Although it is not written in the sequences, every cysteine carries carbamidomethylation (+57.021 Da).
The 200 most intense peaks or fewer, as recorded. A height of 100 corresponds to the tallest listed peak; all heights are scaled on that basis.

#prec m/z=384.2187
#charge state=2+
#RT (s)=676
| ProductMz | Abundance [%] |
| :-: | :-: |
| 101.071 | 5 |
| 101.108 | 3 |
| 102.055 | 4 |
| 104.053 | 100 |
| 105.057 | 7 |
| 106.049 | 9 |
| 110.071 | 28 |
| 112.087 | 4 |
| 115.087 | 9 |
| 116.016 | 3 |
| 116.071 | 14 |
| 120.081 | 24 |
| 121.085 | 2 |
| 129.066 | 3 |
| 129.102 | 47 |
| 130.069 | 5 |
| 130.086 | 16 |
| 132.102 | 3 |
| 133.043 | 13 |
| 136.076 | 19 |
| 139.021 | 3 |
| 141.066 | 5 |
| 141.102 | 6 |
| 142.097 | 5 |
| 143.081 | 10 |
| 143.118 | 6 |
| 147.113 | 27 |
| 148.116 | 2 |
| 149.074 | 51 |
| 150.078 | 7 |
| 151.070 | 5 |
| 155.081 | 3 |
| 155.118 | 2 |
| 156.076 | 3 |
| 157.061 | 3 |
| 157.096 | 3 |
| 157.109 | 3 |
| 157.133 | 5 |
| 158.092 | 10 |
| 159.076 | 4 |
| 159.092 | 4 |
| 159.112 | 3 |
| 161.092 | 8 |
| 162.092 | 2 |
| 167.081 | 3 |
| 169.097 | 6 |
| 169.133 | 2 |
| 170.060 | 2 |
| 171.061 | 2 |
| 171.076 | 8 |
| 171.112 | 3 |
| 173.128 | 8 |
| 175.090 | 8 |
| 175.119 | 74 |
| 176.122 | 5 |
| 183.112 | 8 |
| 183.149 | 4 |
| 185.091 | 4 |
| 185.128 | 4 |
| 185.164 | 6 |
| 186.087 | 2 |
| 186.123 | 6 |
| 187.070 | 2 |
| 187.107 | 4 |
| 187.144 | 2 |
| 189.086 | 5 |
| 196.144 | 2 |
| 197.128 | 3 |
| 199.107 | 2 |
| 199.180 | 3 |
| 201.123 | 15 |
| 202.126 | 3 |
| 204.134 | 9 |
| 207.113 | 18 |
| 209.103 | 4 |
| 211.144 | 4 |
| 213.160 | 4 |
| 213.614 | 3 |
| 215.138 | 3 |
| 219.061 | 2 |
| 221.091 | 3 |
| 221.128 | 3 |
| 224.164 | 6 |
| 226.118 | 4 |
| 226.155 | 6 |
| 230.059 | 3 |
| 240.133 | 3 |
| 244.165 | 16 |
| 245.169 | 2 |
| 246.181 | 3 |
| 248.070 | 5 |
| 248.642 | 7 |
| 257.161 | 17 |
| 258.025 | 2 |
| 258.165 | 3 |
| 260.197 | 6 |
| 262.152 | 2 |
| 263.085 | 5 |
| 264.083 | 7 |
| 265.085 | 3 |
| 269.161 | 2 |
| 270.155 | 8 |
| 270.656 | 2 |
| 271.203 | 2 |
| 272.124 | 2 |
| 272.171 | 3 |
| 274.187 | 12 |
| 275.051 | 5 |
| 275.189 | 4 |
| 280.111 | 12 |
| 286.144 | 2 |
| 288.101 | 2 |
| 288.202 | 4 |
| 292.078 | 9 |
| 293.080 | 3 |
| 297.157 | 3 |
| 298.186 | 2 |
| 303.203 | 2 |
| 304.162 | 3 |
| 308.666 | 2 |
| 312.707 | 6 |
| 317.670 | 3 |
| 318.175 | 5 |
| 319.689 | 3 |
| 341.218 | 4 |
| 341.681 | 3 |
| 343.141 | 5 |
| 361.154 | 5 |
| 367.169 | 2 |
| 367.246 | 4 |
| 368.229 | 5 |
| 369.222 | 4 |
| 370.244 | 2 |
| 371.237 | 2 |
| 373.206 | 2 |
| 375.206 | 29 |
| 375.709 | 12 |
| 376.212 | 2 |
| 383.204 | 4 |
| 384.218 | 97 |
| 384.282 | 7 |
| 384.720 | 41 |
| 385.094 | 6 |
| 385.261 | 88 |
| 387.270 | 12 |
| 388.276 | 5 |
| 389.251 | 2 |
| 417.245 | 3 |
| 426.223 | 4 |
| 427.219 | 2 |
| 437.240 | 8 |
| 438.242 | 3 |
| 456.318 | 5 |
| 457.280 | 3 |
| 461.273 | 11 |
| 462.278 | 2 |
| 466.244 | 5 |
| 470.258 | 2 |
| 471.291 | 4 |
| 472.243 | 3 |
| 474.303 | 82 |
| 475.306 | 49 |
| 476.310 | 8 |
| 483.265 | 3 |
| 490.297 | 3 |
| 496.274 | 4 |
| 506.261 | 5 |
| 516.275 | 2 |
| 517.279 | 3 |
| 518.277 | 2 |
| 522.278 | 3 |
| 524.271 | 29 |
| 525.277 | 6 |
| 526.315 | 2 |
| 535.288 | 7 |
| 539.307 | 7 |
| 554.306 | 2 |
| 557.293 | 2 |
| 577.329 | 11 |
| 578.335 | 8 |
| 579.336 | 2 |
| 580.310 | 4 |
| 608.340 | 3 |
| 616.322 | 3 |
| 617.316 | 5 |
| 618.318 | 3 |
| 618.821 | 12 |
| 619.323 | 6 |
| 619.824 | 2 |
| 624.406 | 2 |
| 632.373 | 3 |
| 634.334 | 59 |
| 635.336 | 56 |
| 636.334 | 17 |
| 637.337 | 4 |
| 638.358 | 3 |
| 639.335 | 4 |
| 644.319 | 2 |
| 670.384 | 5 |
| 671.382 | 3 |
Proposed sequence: unidentified

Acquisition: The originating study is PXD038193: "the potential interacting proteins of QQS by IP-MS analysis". This one is from Arabidopsis thaliana. The sample: material: anthers; time: flower stage 12-15; genotype: wild type; extract: anti-FLAG immunoprecipitation. The digest was prepared with trypsin. MS instrument: LTQ | fragmentation: HCD.